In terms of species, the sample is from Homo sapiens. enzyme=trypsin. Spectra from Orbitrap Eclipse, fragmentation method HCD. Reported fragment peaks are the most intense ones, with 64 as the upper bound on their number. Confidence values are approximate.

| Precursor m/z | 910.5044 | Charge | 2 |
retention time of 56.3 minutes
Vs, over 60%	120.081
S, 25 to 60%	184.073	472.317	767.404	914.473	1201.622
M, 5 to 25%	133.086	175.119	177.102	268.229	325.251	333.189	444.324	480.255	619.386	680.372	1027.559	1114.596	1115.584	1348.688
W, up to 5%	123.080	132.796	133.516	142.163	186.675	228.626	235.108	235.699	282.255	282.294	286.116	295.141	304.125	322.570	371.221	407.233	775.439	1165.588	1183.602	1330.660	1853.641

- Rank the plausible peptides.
  (myr)-GGFFSSIFSSLFGTR
Estimated confidence: 0.90

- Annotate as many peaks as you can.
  [(120.081, "immonium F"), (175.119, "y1"), (235.108, "int FS"), (268.229, "b1"), (325.251, "b2"), (333.189, "y3"), (444.324, "a3"), (472.317, "b3"), (480.255, "y4"), (619.386, "b4"), (680.372, "y6"), (767.404, "y7"), (775.439, "b6-H2O"), (914.473, "y8"), (1027.559, "y9"), (1114.596, "y10"), (1183.602, "y11-H2O"), (1201.622, "y11"), (1348.688, "y12")]

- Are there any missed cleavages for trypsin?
  Missed sites: 0.

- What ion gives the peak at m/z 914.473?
  m/z 914.473 is y8: the last 8 residues (FSSLFGTR), charge 1+.

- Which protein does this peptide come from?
  ADP-ribosylation factor-like protein 1 (ARL1, P40616), residues 2 to 16.

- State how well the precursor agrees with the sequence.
  +1.2 ppm, based on a calculated m/z of 910.5033.